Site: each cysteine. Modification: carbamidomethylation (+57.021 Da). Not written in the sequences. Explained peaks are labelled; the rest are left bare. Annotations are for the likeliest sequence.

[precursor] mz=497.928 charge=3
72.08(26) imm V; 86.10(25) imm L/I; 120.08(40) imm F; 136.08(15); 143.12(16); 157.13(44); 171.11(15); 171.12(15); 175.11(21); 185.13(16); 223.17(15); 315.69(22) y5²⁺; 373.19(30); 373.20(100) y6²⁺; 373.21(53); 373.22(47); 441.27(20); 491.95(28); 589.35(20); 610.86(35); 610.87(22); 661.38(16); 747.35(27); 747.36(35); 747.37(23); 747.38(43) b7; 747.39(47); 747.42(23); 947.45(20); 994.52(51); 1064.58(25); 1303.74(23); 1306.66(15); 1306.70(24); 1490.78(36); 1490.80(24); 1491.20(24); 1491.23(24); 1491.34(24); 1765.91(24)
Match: AGFLSRDDRAVER
Probability correct: 55%
Runners-up: none close
Precursor neutral mass: 1490.762 Da

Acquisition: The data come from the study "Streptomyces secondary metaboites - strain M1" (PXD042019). The sample is from Streptomyces globisporus. Recorded for this sample: strain: M1 (rhizosphere isolate); material: mycelium (intracellular proteins); time: 3 days; extract: tryptic/Lys-C peptides of TCA-precipitated protein. Proteins were proteolysed with trypsin. The instrument was TripleTOF 5600.